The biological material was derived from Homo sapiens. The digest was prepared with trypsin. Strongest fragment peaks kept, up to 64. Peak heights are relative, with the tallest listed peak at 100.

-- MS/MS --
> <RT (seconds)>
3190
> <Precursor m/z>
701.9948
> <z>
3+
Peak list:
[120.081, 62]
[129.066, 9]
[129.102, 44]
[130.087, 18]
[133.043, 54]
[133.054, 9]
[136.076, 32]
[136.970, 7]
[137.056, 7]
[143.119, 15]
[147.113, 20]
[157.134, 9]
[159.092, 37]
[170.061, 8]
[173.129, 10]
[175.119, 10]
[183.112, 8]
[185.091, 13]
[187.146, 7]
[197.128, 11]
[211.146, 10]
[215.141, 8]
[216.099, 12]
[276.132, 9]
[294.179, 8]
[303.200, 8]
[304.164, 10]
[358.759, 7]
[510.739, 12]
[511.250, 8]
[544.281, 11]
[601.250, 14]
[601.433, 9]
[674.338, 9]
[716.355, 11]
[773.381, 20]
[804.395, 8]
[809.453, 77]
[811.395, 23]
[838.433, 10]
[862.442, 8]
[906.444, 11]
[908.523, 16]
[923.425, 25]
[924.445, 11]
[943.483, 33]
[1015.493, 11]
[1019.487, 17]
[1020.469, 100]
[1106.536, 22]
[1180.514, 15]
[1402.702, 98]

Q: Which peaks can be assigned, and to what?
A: 147.113 -> y1, 294.179 -> y2, 544.281 -> y4, 923.425 -> y7, 1020.469 -> y8, 510.739 -> y8++, 1180.514 -> y9, 216.099 -> b2, 601.250 -> b5, 811.395 -> b7, 129.102 -> y1-H2O, 130.087 -> y1-NH3, 120.081 -> F immonium, 133.043 -> C(cam) immonium, 136.076 -> Y immonium

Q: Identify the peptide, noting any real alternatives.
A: SQQQEPLLC[Carbamidomethyl]PSYQ[Deamidated]SYFK (95%)

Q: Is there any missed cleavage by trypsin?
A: None present.

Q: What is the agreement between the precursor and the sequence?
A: Using the theoretical m/z of 701.9946, one obtains an error of +0.3 ppm.

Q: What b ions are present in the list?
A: b2, b5 and b7.

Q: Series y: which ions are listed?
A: y1, y2, y4, y7, y8 and y9.